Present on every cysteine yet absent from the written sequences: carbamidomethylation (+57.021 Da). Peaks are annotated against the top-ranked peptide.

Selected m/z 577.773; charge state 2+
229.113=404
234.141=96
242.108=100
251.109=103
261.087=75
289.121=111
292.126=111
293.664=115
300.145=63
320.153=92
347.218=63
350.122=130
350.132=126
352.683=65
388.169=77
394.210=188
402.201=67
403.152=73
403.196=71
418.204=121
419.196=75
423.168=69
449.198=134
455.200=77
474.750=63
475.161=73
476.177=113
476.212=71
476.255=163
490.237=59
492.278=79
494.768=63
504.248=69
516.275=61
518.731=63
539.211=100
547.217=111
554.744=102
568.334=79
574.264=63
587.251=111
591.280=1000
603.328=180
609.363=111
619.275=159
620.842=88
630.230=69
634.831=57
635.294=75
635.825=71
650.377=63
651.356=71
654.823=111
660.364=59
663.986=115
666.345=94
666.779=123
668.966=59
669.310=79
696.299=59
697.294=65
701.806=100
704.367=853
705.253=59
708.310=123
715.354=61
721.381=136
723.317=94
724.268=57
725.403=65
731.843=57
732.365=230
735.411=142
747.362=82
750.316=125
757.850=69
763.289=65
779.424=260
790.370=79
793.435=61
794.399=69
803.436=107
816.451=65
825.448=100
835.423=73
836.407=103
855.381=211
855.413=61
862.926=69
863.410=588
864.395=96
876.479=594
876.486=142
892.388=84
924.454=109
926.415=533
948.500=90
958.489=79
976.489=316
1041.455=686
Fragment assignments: y(3) (423.168), y(5) (708.310), y(6) (855.381), y(7) (926.415), y(8) (1041.455), b(5) (603.328), b(6) (732.365), b(7) (863.410), b(8) (976.489), y(6)-H2O++ (419.196), y(7)-NH3++ (455.200), b(6)-NH3 (715.354), b(8)-H2O (958.489), a(6) (704.367), a(8) (948.500), int(DAFR) (490.237)
Matches:
1. IDAFREMIC [90%]
Chemical formula: C49H79N13O15S2 | Calculated mass: 1153.5260 Da | Matched intensity: 31% | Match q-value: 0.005 | Order not fixed by the main ion series: none

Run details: Peptides were produced with trypsin as the protease.